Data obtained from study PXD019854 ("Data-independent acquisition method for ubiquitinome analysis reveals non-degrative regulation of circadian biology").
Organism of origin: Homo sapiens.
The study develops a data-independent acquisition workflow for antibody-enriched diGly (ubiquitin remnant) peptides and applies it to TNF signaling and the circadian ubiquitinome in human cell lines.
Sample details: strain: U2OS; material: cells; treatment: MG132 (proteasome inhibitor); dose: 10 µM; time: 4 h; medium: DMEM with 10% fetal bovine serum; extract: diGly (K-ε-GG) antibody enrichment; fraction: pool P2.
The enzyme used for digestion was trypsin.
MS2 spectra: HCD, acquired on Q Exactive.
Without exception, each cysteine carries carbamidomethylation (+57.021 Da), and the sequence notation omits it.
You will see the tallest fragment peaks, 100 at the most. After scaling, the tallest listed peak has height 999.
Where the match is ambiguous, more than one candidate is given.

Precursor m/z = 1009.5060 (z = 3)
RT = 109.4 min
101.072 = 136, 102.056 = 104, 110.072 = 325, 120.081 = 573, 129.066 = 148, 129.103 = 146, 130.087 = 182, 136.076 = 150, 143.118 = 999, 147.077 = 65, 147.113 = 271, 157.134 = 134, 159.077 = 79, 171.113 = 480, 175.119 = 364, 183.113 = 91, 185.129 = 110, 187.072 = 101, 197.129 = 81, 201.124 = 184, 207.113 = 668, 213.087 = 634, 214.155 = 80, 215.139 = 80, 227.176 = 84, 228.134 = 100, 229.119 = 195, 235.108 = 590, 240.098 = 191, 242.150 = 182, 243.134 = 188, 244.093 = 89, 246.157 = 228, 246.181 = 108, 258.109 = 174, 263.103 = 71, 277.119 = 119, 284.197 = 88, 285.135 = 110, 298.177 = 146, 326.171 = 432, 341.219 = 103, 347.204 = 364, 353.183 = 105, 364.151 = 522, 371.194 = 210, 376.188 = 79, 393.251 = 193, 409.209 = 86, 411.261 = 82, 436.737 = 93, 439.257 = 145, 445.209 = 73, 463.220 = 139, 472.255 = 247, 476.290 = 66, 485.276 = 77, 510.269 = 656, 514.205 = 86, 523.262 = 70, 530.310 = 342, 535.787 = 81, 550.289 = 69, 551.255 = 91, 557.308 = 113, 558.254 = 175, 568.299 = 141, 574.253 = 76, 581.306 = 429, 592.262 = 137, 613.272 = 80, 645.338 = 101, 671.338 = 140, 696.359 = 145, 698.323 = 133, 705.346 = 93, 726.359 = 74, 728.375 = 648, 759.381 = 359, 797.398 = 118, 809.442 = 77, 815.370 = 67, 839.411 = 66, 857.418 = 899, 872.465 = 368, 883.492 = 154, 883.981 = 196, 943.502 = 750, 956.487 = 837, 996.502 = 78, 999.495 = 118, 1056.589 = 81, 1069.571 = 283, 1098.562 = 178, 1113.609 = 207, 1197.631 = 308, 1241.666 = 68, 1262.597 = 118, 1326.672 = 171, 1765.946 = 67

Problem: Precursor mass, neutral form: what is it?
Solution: Taking the proton mass 1.00728 off the m/z and then multiplying by 3 gives 3025.496 Da.

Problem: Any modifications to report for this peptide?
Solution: Yes, report a diglycine remnant of ubiquitin on K7.

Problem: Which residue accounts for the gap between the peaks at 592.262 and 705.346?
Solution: It works out to 113.084, which fits leucine or isoleucine (L/I) (residue mass 113.084).

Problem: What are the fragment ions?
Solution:
101.072 → imm. Q
102.056 → imm. E
120.081 → imm. F
136.076 → imm. Y
175.119 → y1
207.113 → a2
235.108 → b2
246.157 → y2
326.171 → internal-PDI
341.219 → internal-QLV
347.204 → y3
353.183 → internal-IEQ-H2O
364.151 → b3
371.194 → internal-IEQ
376.188 → internal-FEV
439.257 → internal-PDII
445.209 → b4-H2O
463.220 → b4
485.276 → internal-ELK(+114.04)
510.269 → y4
558.254 → internal-K(+114.04)DAE
568.299 → internal-PDIIE
574.253 → b5-H2O
581.306 → y5
592.262 → b5
696.359 → internal-PDIIEQ
705.346 → b6
728.375 → y6
839.411 → y7-H2O
857.418 → y7
956.487 → y8
1069.571 → y9
1197.631 → y10
1262.597 → b10
1326.672 → y11

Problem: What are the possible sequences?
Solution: SFEVELK(+114.04)DAEPDIIEQLVEFAYTAR [0.99]

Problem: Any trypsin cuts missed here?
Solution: Missed sites: 0.

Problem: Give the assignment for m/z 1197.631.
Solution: m/z: 1197.631 | Ion: y10 | Description: the last 10 residues (QLVEFAYTAR), charge 1+

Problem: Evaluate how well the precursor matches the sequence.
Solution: +1.4 ppm, based on a calculated m/z of 1009.5046.

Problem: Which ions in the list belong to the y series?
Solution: y1, y2, y3, y4, y5, y6, y7, y8, y9, y10 and y11.